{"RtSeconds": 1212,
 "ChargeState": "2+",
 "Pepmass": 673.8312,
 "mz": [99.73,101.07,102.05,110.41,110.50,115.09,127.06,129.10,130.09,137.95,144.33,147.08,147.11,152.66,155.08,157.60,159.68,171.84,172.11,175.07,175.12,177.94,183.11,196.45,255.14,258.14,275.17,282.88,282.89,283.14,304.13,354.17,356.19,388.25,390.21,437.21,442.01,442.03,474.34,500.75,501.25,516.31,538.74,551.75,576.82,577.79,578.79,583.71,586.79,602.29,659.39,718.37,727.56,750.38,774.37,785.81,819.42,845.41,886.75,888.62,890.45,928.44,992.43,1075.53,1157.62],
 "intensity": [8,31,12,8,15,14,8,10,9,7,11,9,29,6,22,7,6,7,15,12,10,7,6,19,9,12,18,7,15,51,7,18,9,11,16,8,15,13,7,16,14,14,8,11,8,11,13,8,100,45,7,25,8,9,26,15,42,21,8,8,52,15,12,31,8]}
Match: SSPGQATSDQIQK (confidence 99%)
Modifications: none; Elemental formula: C54H91N17O23; Precursor mass error: +0.4 ppm; Cleavages seen: 9 of 12; Protein match: Uncharacterized protein (ppp4r1l, A0A671U3J2); Protein positions: 508-520; Organism: Sparus aurata; Neutral mass: 1345.648 Da
Peak labels:
ion	m/z
y11^2	586.79
y8	890.45
PGQ internal	283.14
y7	819.42
immonium Q	101.07
y10	1075.53
y1	147.11
y6	718.37
PGQA internal	354.17
y2	275.17
y9-H2O^2	500.75
y4	516.31
y9-NH3^2	501.25
b2	175.07
y2-NH3	258.14
y11-H2O^2	577.79
y3	388.25
y1-H2O	129.10
a2	147.08
y1-NH3	130.09
y8-NH3^2	437.21

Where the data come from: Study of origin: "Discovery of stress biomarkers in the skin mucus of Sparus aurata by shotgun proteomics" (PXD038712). The sample was prepared from Sparus aurata. Recorded for this sample: material: skin mucus; treatment: hypoxia. The digesting enzyme was trypsin. These spectra were measured on Q Exactive.